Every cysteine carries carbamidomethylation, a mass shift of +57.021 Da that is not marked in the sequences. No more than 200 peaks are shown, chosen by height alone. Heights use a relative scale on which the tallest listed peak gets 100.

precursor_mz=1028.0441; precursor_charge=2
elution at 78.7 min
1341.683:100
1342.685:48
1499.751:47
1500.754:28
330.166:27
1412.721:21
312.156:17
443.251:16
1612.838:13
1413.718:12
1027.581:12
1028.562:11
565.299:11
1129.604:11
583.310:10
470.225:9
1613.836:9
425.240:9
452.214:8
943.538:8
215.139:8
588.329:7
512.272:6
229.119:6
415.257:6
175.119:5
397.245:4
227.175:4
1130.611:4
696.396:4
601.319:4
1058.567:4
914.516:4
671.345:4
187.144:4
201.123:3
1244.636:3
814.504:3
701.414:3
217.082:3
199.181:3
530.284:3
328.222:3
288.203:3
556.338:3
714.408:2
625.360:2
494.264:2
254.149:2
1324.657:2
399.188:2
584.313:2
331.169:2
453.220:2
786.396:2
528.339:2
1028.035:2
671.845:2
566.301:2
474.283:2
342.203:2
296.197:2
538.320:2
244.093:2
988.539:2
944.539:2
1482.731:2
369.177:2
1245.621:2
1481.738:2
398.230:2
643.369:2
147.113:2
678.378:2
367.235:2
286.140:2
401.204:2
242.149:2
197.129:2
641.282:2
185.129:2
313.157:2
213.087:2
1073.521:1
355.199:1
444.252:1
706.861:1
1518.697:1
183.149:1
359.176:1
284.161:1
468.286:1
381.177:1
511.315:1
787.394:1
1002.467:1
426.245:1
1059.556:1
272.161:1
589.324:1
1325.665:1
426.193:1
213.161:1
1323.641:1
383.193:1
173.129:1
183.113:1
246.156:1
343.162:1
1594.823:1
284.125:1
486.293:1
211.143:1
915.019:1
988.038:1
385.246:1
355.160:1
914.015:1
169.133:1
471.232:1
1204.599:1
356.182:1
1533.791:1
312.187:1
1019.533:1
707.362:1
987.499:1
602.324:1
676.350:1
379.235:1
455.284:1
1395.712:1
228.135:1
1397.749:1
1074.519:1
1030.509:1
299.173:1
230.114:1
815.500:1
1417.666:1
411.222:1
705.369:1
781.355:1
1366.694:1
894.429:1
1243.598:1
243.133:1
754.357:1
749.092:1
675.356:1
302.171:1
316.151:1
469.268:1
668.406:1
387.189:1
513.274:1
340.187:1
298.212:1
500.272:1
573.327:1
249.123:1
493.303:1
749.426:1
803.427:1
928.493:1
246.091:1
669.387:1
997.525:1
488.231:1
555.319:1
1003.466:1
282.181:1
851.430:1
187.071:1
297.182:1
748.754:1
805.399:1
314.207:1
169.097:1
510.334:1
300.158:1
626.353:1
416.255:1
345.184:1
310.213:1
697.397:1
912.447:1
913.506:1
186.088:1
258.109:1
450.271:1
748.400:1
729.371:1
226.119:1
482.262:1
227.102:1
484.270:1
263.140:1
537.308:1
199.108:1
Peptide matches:
* IDTLLSAPDADELINWLR - almost certain, 99%
Mods: none; Formula: C92H147N23O30; Calculated mass: 2054.0684 Da; Precursor error: +2.5 ppm; Explained intensity: 75%; Bond coverage: 15 of 17; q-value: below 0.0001; Source protein: Bis(5'-nucleosyl)-tetraphosphatase, symmetrical (apaH, Q7N8V9); Protein positions: 86-103; Residues the ladder does not order: I1-D2, E12-L13
Fragment ions: 169.10 = int AP, 175.12 = y1, 187.07 = int DA, 187.14 = int TL-CO, 197.13 = int TL-H2O, 199.18 = int LL-CO, 201.12 = a2, 213.09 = int PD, 215.14 = int TL, 217.08 = int DT, 227.18 = int LL, 228.14 = int IN, 229.12 = b2, 243.13 = int EL, 254.15 = int LSA-H2O, 272.16 = int LSA, 284.13 = int APD, 288.20 = y2, 296.20 = int LLS-H2O, 302.17 = a3, 310.21 = int TLL-H2O, 312.16 = b3-H2O, 313.16 = b3-H2O M+1, 314.21 = int LLS, 328.22 = int TLL, 330.17 = b3, 331.17 = b3 M+1, 355.16 = int APDA, 385.25 = int LLSA, 415.26 = a4, 416.26 = a4 M+1, 425.24 = b4-H2O, 426.25 = b4-H2O M+1, 443.25 = b4, 444.25 = b4 M+1, 474.28 = y3, 528.34 = a5, 538.32 = b5-H2O, 556.34 = b5, 565.30 = y9^2, 588.33 = y4, 589.32 = y4 M+1, 625.36 = b6-H2O, 626.35 = b6-H2O M+1, 641.28 = int PDADEL, 643.37 = b6, 671.35 = y11^2, 671.85 = y11^2 M+1, 696.40 = b7-H2O, 697.40 = b7-H2O M+1, 701.41 = y5, 706.86 = y12^2, 707.36 = y12^2 M+1, 714.41 = b7, 943.54 = y7, 944.54 = y7 M+1, 997.53 = b10, 1019.53 = prec-NH3^2, 1028.04 = prec^2, 1058.57 = y8, 1059.56 = y8 M+1, 1129.60 = y9, 1130.61 = y9 M+1, 1244.64 = y10, 1245.62 = y10 M+1, 1324.66 = y11-NH3, 1325.67 = y11-NH3 M+1, 1341.68 = y11, 1342.69 = y11 M+1, 1412.72 = y12, 1413.72 = y12 M+1, 1481.74 = y13-H2O, 1482.73 = y13-NH3, 1499.75 = y13, 1500.75 = y13 M+1, 1594.82 = y14-H2O, 1612.84 = y14, 1613.84 = y14 M+1

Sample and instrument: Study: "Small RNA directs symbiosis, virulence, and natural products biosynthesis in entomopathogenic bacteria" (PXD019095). The sample was prepared from Photorhabdus laumondii. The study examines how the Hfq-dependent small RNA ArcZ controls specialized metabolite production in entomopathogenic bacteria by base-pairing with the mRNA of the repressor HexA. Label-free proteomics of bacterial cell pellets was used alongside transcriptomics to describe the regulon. Cell pellets lysed in deoxycholate buffer, reduced with TCEP, alkylated with chloroacetamide, trypsin digested, desalted on C18 spin columns; nanoLC C18 30 min gradient on Q Exactive Plus, label-free quantification. The proteins underwent trypsin digestion.